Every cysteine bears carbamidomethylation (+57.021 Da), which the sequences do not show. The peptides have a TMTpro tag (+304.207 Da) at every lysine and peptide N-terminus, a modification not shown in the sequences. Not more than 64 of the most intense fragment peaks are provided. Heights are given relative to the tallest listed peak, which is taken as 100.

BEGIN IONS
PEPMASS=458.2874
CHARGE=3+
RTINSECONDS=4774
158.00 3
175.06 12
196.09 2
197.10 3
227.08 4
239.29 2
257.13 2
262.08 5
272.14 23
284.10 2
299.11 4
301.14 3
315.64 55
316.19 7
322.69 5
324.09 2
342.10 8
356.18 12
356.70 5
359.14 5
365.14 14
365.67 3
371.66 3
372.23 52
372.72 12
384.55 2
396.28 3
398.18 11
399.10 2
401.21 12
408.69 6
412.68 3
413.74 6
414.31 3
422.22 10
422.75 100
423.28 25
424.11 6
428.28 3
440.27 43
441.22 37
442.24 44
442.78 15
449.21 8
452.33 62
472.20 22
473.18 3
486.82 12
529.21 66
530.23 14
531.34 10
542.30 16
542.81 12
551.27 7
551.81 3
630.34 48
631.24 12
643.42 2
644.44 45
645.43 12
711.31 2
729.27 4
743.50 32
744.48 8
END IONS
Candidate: LLLVTGAEPR [0.99]
Formula: C56[13C]7H110N14[15N]2O17 | Calculated mass: 1371.8410 Da | Matched intensity: 66% | Bonds covered: 8 of 9 | From protein: Ferredoxin reductase (KY5_2526c, A0A291Q7Y9) | Protein positions: 107-116 | Taxon: Streptomyces formicae | Precursor neutral mass: 1371.840 Da | Order not shown by the fragments: L1-L2
Fragment ions: [(422.75, "b_5(2+)"), (529.21, "y_5"), (452.33, "p-H2O(3+)"), (315.64, "y_6(2+)"), (630.34, "y_6"), (644.44, "b_3"), (442.24, "b_6-H2O(2+)"), (743.50, "b_4"), (272.14, "y_2"), (472.20, "y_4"), (542.30, "b_8-H2O(2+)"), (530.23, "y_5 isotope"), (365.14, "y_7(2+)"), (175.06, "y_1"), (486.82, "b_7(2+)"), (645.43, "b_3 isotope"), (356.18, "y_7-H2O(2+)"), (631.24, "y_6 isotope"), (401.21, "y_3"), (422.22, "y_8(2+)"), (744.48, "b_4 isotope"), (551.27, "b_8(2+)"), (729.27, "y_7"), (473.18, "y_4 isotope")]

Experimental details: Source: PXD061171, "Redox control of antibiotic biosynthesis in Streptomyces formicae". Organism of origin: Streptomyces formicae. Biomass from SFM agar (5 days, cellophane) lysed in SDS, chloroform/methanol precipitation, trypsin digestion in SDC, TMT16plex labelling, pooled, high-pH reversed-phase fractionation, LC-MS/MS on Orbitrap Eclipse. Sample details: material: whole-cell biomass; medium: SFM agar; time: 5 days growth. Proteins were cut into peptides with trypsin. The peptide ions were fragmented by CID; the mass spectrometer was Orbitrap Eclipse. MS2 resolution: low (0.5 m/z tolerance).